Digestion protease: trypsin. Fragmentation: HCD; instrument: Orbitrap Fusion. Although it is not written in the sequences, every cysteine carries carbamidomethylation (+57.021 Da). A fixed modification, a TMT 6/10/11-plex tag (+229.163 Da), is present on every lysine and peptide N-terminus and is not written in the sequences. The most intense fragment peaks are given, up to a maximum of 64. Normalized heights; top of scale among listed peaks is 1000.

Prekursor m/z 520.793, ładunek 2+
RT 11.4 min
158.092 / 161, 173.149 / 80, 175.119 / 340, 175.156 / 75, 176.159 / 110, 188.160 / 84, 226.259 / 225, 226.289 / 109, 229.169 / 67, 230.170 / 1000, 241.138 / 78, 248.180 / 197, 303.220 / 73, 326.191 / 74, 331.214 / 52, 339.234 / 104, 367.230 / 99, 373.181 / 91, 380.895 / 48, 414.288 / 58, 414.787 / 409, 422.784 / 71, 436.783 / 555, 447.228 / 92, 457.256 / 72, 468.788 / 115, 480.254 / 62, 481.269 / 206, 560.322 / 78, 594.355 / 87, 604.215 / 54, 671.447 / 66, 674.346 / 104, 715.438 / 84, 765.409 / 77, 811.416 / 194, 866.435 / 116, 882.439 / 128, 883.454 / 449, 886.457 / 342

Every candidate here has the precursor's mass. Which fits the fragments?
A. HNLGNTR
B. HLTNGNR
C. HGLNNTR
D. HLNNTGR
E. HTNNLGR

A
Series b and y, matched ions: 9 for A, 3 for B, 5 for C, 5 for D and 3 for E.

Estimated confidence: secure
Marked peaks:
158.092	y1-17
175.119	y1
230.170	intact tag
326.191	b4(2+)
339.234	a1
367.230	b1
373.181	y3-17
447.228	y4
481.269	b2
560.322	y5
594.355	b3
674.346	y6
765.409	b5